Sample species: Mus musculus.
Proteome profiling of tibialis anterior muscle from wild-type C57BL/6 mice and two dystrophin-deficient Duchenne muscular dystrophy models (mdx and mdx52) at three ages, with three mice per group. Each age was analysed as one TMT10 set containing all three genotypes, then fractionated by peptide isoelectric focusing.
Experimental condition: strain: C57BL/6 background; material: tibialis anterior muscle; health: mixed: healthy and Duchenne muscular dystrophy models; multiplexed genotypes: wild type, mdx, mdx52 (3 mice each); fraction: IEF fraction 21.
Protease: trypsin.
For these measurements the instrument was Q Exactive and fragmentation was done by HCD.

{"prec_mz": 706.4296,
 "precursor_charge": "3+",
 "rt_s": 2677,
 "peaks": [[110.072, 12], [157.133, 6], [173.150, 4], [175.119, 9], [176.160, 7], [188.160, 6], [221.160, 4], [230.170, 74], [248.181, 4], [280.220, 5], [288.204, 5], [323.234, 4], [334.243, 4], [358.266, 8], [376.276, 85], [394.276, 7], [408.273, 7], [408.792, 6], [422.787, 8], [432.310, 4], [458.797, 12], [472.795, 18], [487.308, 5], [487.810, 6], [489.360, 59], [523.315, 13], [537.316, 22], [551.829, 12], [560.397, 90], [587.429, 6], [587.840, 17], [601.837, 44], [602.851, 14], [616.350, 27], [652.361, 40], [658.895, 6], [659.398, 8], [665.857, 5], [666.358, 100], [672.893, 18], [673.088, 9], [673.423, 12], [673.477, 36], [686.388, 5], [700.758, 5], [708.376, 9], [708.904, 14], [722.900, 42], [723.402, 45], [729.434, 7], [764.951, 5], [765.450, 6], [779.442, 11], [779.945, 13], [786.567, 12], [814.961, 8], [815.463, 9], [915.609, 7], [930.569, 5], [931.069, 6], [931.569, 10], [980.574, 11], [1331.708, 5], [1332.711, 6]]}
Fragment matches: 230.170 -> whole tag | 358.266 -> y1-H2O+ | 376.276 -> y1+ | 408.273 -> b2++ | 472.795 -> b3++ | 489.360 -> y2+ | 537.316 -> b4++ | 560.397 -> y3+ | 587.429 -> b1+ | 601.837 -> b5++ | 666.358 -> b6++ | 673.477 -> y4+ | 700.758 -> precursor-NH3+++ | 722.900 -> b7++ | 723.402 -> b7++ M+1 | 779.442 -> b8++ | 779.945 -> b8++ M+1 | 786.567 -> y5+ | 814.961 -> b9++ | 815.463 -> b9++ M+1 | 915.609 -> y6+ | 1331.708 -> b6+ | 1332.711 -> b6+ M+1
Shortlist:
1) (+229.16)-K(+229.16)K(+100.02)EEEELIALK(+229.16), probability 0.90
Modified residues: a TMT 6/10/11-plex tag on the N-terminus, a TMT 6/10/11-plex tag on K1, succinylation on K2 and a TMT 6/10/11-plex tag on K11 | Mass error: +3.3 ppm | Explained intensity: 65% | Backbone bonds with an ion: 10 of 10 | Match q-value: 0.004 | Neutral mass: 2116.267 Da | Order not fixed by the main ion series: none